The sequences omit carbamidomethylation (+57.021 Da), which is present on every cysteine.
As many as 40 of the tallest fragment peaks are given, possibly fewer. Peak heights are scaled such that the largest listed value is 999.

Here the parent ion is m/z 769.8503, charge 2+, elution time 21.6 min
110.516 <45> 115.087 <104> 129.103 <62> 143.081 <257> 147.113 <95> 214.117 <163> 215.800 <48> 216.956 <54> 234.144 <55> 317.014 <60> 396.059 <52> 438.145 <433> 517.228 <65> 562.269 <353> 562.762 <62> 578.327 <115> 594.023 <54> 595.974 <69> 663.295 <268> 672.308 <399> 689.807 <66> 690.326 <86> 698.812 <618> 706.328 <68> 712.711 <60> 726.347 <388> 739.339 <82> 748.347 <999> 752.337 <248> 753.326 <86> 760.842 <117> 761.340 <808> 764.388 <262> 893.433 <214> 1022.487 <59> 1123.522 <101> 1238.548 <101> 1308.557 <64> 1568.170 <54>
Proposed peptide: [+43.0058]-VASDTEEADRTSSK, almost certain
Modifications: carbamylation on the N-terminus | Chemical formula: C59H99N19O29 | Share of listed intensity explained: 53% | Bonds covered: 10 of 13 | Source protein: Arginine-glutamic acid dipeptide repeats protein (RERE, Q9P2R6) | Species: Homo sapiens | Residues whose order the peaks leave open: A8-D9, R10-S12
Labelled peaks: [(147.113, "y_1"), (234.144, "y_2"), (578.327, "y_5"), (764.388, "y_7"), (893.433, "y_8"), (1123.522, "y_10"), (562.269, "y_10++"), (1238.548, "y_11"), (663.295, "y_12++"), (698.812, "y_13++"), (143.081, "b_1"), (214.117, "b_2"), (517.228, "b_5"), (129.103, "y_1-H2O"), (1308.557, "y_12-NH3"), (689.807, "y_13-H2O++"), (115.087, "a_1"), (760.842, "p-H2O++"), (761.340, "p-NH3++")]

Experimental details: The sample was sourced from Homo sapiens. enzyme=trypsin. These are HCD spectra.